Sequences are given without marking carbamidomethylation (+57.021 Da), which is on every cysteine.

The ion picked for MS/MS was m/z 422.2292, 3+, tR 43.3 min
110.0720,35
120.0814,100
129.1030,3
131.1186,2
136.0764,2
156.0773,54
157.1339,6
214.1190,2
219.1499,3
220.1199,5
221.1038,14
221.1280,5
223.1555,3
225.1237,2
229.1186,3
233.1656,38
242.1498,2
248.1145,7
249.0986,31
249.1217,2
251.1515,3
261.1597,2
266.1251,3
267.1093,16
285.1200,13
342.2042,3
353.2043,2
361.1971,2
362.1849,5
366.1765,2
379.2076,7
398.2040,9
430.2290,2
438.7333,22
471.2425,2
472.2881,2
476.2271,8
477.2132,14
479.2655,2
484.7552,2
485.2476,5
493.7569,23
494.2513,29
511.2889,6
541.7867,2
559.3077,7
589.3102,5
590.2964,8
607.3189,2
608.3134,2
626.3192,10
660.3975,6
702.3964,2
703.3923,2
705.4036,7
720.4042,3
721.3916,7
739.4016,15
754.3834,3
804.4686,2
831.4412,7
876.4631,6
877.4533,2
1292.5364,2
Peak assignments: 156.0773 is y1 +H; 285.1200 is y2 +E; 398.2040 is y3 +I; 511.2889 is y4 +L; 626.3192 is y5 +D; 739.4016 is y6 +L; 876.4631 is y7 +H; 438.7333 is y7^2; 559.3077 is y9^2 +IQ; 261.1597 is b2 +FI; 754.3834 is b6; 267.1093 is y2-H2O; 721.3916 is y6-H2O; 361.1971 is y6-H2O^2; 493.7569 is y8-H2O^2; 494.2513 is y8-NH3^2; 233.1656 is a2; 223.1555 is int HL-CO; 229.1186 is int LD; 242.1498 is int IQ; 251.1515 is int HL; 266.1251 is int QH; 342.2042 is int LDL; 366.1765 is int HLD; 379.2076 is int IQH; 471.2425 is int DLIE; 479.2655 is int HLDL; 110.0720 is imm H; 120.0814 is imm F
Best match: FIQHLDLIEH, confident
Elemental formula: C59H89N15O16 | Error: +3.6 ppm | Intensity explained: 71% | Bonds covered: 9 of 9 | Source protein: Zinc finger and SCAN domain-containing protein 26 (ZSCAN26, Q16670) | Location: 240-249 | Precursor neutral mass: 1263.666 Da

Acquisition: The sample analysed here came from Homo sapiens. The fragments were produced by HCD.